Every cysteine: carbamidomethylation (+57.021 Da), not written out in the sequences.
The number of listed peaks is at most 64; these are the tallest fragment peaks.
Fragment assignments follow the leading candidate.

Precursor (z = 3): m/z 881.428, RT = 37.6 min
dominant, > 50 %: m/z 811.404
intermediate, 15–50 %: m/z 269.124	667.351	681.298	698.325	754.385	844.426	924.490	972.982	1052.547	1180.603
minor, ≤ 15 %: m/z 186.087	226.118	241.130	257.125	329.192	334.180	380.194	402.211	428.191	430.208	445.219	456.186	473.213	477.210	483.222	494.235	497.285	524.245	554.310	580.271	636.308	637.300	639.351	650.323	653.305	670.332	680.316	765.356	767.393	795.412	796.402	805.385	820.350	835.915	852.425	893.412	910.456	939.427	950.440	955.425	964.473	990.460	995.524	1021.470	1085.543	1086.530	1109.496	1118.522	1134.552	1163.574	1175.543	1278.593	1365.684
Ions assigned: 329.192 = y3 +GPR, 497.285 = y5 +PA, 667.351 = y7 +P[Oxidation]G, 334.180 = y7(2+), 754.385 = y8 +S, 811.404 = y9 +G, 924.490 = y10 +I, 995.524 = y11 +A, 1052.547 = y12 +G, 1180.603 = y13 +Q, 1365.684 = y15 +GQ, 767.393 = y17(2+) +PA, 844.426 = y19(2+) +PG, 972.982 = y22(2+) +P[Oxidation]GS, 1085.543 = y25(2+) +PGA, 473.213 = b5, 698.325 = b8 +PGA, 955.425 = b11 +P[Oxidation]GS, 1109.496 = b13 +PG, 650.323 = y7-NH3, 1163.574 = y13-NH3, 835.915 = y19-NH3(2+), 964.473 = y22-NH3(2+), 456.186 = b5-NH3, 680.316 = b8-H2O, 681.298 = b8-NH3, 445.219 = a5, 670.332 = a8, 186.087 = internal-GQ, 226.118 = internal-PGA, 257.125 = internal-QQ, 269.124 = internal-PGN, 380.194 = internal-PGPAG, 483.222 = internal-PGAP[Oxidation]GS, 494.235 = internal-PGNPGA
Call: GFPGNPGAP[Oxidation]GSPGPAGQQGAIGSP[Oxidation]GPAGPR
Confidence: uncertain, 60%
Other possibilities: GFPGNPGAPGSP[Oxidation]GPAGQQGAIGSP[Oxidation]GPAGPR (outside chance, 10%)
Same sequence; the site is what is uncertain.
Precursor neutral mass: 2641.262 Da

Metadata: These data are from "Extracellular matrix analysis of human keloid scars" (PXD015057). Source organism: Homo sapiens. Digestion protease: trypsin. Instrument: Q Exactive.